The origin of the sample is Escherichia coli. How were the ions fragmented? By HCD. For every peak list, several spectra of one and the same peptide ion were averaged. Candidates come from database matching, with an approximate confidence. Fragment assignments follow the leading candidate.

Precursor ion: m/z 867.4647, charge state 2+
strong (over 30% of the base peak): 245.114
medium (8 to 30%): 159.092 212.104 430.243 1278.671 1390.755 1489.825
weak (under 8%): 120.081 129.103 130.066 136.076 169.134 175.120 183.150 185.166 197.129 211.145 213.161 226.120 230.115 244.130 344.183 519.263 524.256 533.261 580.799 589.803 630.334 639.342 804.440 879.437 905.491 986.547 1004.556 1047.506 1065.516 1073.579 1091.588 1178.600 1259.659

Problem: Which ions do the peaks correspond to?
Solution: 245.114 is y2 +PE; 344.183 is y3 +V; 213.161 is b2 +LV; 804.440 is b9; 905.491 is b10 +T; 1004.556 is b11 +V; 1091.588 is b12 +S; 639.342 is b13++ +W; 1390.755 is b14 +I; 1489.825 is b15 +V; 986.547 is b11-H2O; 1073.579 is b12-H2O; 1259.659 is b13-H2O; 630.334 is b13-H2O++; 185.166 is a2; 169.134 is int(VP-CO); 197.129 is int(VP); 212.104 is int(AGT-H2O); 226.120 is int(PAG); 230.115 is int(AGT); 159.092 is imm. W

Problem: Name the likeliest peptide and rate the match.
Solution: LVPAGTGHATVSWIVPE
Confidence in the match: near certain, 99%
Competing matches: n/a

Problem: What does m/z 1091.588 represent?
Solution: Peak m/z 1091.588 -> b12: the first 12 residues (LVPAGTGHATVS), charge 1+.

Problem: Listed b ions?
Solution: b2, b9, b10, b11, b12, b13, b14 and b15.